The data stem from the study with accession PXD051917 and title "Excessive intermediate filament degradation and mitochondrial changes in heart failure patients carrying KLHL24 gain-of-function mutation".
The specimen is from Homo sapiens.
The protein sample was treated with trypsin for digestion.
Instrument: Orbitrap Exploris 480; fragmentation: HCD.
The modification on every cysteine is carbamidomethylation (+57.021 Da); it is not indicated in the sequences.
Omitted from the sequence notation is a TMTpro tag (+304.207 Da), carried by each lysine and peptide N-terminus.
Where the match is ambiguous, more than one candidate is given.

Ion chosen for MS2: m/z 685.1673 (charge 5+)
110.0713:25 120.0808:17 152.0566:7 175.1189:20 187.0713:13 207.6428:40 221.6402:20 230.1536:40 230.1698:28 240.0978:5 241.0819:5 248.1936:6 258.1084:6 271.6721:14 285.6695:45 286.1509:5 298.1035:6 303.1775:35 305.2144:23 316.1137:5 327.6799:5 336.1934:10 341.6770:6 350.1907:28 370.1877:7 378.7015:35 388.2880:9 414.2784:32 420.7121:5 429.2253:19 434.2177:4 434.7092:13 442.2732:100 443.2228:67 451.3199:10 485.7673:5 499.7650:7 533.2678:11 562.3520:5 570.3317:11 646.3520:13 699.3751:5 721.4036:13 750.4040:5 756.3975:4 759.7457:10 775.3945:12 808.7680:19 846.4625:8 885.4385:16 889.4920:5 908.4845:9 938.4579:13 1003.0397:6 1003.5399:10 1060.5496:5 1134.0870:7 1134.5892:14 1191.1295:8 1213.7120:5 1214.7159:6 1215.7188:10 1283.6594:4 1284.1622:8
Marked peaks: 110.07 Imm-H, 120.08 Imm-F, 175.12 y1, 187.07 EG internal, 221.64 b1(2+), 240.10 QE-H2O internal, 258.11 QE internal, 285.67 b2(2+), 286.15 y2-NH3, 298.10 EGE-H2O internal, 303.18 y2, 305.21 whole tag, 316.11 EGE internal, 341.68 b3-NH3(2+), 350.19 b3(2+), 370.19 b4-NH3(2+), 378.70 b4(2+), 414.28 a1, 434.22 b5-H2O(2+), 434.71 b5-NH3(2+), 442.27 b1, 443.22 b5(2+), 499.77 b6(2+), 533.27 y4, 562.35 EK internal, 570.33 b2, 646.35 y5, 699.38 b3, 721.40 y12(3+), 750.40 y9(2+), 756.40 b4, 759.75 y13(3+), 775.39 y6, 808.77 y14(3+), 846.46 y15(3+), 885.44 b5, 908.48 y17(3+), 938.46 y7
Matches:
  HQEGEIFDTEKEKYEITEQR (prob. 99%)
PTMs: only the fixed ones
Chemical formula: C132[13C]21H240N32[15N]6O49
Theoretical neutral mass: 3420.7983 Da
Intensity explained: 70%
Cleavages seen: 15 of 19
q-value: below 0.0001
Species: Homo sapiens
Precursor neutral mass: 3420.800 Da